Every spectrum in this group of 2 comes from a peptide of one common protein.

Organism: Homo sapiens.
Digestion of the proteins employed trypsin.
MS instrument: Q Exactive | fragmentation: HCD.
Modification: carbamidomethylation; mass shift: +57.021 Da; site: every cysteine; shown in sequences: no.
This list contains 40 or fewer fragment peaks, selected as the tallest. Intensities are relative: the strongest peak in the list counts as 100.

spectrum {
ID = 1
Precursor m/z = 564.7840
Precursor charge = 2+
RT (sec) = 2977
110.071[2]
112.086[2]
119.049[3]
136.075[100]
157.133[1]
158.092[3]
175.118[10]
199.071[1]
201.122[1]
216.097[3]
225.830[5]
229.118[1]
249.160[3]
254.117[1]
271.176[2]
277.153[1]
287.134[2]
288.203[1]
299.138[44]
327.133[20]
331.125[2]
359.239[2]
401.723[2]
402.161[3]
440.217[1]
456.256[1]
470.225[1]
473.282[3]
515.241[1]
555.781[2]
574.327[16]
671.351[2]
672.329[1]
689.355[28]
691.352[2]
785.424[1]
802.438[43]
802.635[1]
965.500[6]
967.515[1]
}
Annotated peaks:
- y(1)+, 175.118
- y(2)+, 288.203
- y(3)+, 359.239
- y(4)+, 473.282
- y(5)+, 574.327
- y(6)+, 689.355
- y(7)+, 802.438
- y(7)++, 401.723
- y(8)+, 965.500
- b(2)+, 327.133
- b(3)+, 440.217
- y(1)-NH3+, 158.092
- y(2)-NH3+, 271.176
- y(4)-NH3+, 456.256
- y(6)-H2O+, 671.351
- y(6)-NH3+, 672.329
- a(2)+, 299.138
- parent-H2O++, 555.781
- internal ID-CO, 201.122
- internal TN, 216.097
- internal ID, 229.118
- internal YI-CO, 249.160
- internal YI, 277.153
- internal TNA, 287.134
- internal DTN, 331.125
- internal DTNA, 402.161
- imm(R-NH3), 112.086
- imm(Y), 136.075
First choice: YYIDTNALR 99%

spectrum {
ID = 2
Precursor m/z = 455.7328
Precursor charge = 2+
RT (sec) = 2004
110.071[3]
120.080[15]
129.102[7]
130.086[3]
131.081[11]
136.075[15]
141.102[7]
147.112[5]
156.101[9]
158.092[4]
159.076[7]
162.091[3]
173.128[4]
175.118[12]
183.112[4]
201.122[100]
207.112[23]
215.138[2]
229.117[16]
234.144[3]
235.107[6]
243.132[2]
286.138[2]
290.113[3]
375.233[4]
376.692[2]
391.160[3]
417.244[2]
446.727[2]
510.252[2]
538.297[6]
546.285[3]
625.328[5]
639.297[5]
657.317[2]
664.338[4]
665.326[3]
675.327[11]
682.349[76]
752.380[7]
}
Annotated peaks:
- y(1)+, 175.118
- y(3)+, 375.233
- y(4)+, 538.297
- y(5)+, 625.328
- y(6)+, 682.349
- b(2)+, 229.117
- b(3)+, 286.138
- y(1)-NH3+, 158.092
- y(6)-H2O+, 664.338
- y(6)-NH3+, 665.326
- a(2)+, 201.122
- parent-H2O++, 446.727
- imm(Y), 136.075
First choice: DIGSYTVR 99%

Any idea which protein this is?
Actin-like protein 6A (ACTL6A, O96019).

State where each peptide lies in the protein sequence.
DIGSYTVR (17-24), YYIDTNALR (68-76).

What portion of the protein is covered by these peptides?
4% of the sequence (17 out of 429 residues).